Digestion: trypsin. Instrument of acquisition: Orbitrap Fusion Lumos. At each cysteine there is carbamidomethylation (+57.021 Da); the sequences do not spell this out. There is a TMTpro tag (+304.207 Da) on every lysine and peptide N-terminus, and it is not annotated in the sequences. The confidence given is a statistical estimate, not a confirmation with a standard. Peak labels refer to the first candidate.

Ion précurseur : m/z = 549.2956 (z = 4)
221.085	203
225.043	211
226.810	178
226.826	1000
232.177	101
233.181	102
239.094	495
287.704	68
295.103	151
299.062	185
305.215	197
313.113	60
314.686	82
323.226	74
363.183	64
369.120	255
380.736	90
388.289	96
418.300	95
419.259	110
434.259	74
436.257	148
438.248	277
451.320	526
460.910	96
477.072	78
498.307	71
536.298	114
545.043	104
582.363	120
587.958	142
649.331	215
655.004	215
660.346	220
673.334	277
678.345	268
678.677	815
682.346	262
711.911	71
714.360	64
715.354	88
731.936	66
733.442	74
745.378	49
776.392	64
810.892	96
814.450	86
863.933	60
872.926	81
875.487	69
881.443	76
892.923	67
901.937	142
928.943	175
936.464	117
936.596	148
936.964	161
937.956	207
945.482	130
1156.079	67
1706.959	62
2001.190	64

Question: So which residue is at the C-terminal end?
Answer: K (lysine).

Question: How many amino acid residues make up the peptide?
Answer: 13 residues.

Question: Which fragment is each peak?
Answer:
y1 +K 451.320
y2 +M 582.363
y4 +MT 814.450
y8^2 660.346
y11^2 +GEN[Deamidated] 810.892
b1 +I 418.300
b2^2 +R 287.704
b4^2 +GE 380.736
b5 +N[Deamidated] 875.487
b5^2 438.248
b9^3 460.910
b7-NH3^2 536.298
b9-NH3^2 682.346
parent-NH3^4 545.043
cleaved tag 305.215

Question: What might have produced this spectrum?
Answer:
- IRGEN[Deamidated]GRYEMTMK: 99%

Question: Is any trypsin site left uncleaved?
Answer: Missed after R2 and R7; count 2.

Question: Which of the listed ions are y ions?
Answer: y1, y2, y4, y8 and y11.